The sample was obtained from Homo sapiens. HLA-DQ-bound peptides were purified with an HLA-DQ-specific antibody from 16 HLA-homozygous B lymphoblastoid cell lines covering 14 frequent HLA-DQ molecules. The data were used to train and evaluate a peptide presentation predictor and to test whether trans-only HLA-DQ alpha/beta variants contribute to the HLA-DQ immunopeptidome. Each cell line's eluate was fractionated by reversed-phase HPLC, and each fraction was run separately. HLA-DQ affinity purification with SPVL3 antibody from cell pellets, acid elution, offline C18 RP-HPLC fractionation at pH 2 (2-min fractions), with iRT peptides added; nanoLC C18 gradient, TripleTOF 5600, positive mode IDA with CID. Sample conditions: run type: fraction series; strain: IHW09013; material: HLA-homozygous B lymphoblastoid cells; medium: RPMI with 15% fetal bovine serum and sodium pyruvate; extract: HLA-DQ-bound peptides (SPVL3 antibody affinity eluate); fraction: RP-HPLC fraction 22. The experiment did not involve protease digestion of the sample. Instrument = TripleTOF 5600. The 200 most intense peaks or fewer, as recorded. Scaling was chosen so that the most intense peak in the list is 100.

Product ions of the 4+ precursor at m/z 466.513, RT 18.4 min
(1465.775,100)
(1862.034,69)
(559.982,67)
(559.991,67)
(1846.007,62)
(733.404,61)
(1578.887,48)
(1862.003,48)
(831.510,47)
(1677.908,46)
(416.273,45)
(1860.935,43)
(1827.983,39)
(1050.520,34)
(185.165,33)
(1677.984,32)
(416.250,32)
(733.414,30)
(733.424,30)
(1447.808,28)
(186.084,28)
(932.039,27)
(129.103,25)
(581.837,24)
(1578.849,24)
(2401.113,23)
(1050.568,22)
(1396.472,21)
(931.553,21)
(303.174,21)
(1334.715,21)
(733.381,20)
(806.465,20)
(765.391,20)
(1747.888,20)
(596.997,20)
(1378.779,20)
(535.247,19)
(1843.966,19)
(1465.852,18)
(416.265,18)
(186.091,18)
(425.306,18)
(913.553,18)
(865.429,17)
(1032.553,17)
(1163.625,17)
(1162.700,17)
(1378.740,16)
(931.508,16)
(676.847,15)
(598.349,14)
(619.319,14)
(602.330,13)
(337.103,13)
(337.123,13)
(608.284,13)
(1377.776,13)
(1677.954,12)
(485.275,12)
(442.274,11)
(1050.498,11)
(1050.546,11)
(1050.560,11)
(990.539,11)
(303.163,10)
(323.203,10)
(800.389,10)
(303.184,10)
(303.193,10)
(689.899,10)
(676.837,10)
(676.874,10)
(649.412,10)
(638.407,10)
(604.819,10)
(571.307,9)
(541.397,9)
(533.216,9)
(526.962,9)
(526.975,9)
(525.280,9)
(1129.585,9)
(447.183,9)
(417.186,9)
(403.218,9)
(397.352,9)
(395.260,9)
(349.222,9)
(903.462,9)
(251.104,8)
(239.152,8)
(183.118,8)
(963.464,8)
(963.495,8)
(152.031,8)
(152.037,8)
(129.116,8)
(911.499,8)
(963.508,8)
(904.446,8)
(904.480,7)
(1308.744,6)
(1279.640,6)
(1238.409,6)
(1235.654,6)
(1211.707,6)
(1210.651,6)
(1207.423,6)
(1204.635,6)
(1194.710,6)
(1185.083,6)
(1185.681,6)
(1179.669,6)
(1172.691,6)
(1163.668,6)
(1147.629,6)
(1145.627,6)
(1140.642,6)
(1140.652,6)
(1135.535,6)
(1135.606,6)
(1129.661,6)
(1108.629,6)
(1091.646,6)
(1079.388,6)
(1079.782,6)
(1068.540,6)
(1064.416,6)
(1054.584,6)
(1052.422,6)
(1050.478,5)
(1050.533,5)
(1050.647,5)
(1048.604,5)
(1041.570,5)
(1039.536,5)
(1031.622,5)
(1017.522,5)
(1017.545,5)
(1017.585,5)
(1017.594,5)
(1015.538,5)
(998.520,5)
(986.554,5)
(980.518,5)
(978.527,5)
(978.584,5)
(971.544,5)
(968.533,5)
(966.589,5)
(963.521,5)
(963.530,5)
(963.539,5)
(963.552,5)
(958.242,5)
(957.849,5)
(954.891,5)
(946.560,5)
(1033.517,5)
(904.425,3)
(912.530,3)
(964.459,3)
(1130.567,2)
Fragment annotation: Imm-R = 129.12 | b_2 = 186.08 | y_3 = 416.27 | b_5 = 485.28 | y_13+++ = 526.96 | y_14+++ = 559.99 | y_9++ = 581.84 | y_5 = 602.33 | y_11++ = 689.90 | y_12++ = 733.40 | y_6 = 765.39 | y_7-H2O = 903.46 | y_7-NH3 = 904.48 | y_8-NH3 = 1017.55 | y_9-NH3 = 1145.63 | y_9 = 1162.70 | y_11 = 1378.78 | b_13 = 1447.81 | y_12 = 1465.78 | y_13 = 1578.89 | y_14 = 1677.95
Likeliest peptide: GQVISCLKLRYADQRL
Assignment confidence: very strong, 99%
Formula: C81H139N25O23S; Calculated mass: 1862.0196 Da; Explained intensity: 22%; Backbone bonds with an ion: 8 of 15; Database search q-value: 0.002; From protein: Golgi apparatus protein 1 (GLG1, Q92896); Position in protein: 965-980; Observed mass: 1862.023 Da